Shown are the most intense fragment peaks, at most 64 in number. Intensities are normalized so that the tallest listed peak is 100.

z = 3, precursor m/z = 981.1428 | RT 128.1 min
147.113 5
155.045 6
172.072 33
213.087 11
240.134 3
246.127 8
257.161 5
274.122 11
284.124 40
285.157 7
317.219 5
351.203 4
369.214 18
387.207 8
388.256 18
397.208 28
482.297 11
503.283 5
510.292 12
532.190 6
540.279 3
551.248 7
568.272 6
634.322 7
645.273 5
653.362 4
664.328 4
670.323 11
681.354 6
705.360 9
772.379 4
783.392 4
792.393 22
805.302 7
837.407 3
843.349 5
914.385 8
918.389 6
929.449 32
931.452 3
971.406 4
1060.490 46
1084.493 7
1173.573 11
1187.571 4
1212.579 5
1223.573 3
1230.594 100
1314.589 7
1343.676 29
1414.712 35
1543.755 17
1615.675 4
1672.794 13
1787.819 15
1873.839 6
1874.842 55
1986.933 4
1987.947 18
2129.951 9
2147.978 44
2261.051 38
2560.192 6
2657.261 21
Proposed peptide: GNLPDAILC(cam)ISDEEAIGIMHSAMDAGIK
Match probability: 99%
Could also be: n/a
Calculated mass: 2940.4031 Da; Intensity explained: 87%; Bond coverage: 24 of 27; Protein: Catabolite control protein A (ccpA, P67655); Taxon: Staphylococcus aureus; Observed mass: 2940.407 Da; Residues whose order the peaks leave open: G1-N2, D5-A6, G26-I27
Assigned peaks:
y(1) 147.113
b(2)-NH3 155.045
b(2) 172.072
PD internal 213.087
LC(cam)-CO internal 246.127
a(3) 257.161
LC(cam) internal 274.122
PDA internal 284.124
b(3) 285.157
y(3) 317.219
ILC(cam) internal 387.207
y(4) 388.256
LPDA internal 397.208
y(5) 503.283
PDAIL internal 510.292
a(6) 540.279
b(6)-NH3 551.248
b(6) 568.272
y(6) 634.322
a(7) 653.362
b(7)-NH3 664.328
PDAILC(cam) internal 670.323
b(7) 681.354
y(7) 705.360
y(15)++ 772.379
y(8) 792.393
y(9) 929.449
y(10) 1060.490
y(11) 1173.573
y(22)++ 1187.571
y(12)-H2O 1212.579
y(12) 1230.594
y(13) 1343.676
y(14) 1414.712
y(15) 1543.755
y(16) 1672.794
y(17) 1787.819
y(18) 1874.842
y(19) 1987.947
y(20)-H2O 2129.951
y(20) 2147.978
y(21) 2261.051
y(24) 2560.192
y(25) 2657.261

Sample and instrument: This one is from Staphylococcus aureus. Digestion protease: trypsin. Instrument = Orbitrap Fusion Lumos.